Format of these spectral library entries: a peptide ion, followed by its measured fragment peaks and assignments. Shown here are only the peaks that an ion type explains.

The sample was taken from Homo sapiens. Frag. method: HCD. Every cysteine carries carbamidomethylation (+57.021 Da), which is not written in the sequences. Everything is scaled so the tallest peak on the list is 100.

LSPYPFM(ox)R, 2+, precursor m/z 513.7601
136.077,3.02[immonium Y] 173.129,12.98[a2]
175.120,1.44[y1] 201.124,15.87[b2]
233.130,29.35[int. PY-CO] 261.125,25.39[int. PY]
280.166,1.65[b3-H2O] 283.643,4.90[y4++]
348.157,2.11[int. SPY] 365.175,3.71[y5++]
381.703,2.54[y6-CH4SO++] 413.701,100.00[y6++]
457.217,7.84[y7++] 469.225,1.17[y3]
502.280,8.81[y4-CH4SO] 504.756,3.88[parent-H2O++]
566.278,61.87[y4] 665.344,1.10[y5-CH4SO]
729.341,6.13[y5] 762.398,6.97[y6-CH4SO]
826.395,28.44[y6] 913.431,1.73[y7]
Posterior probability: 0.99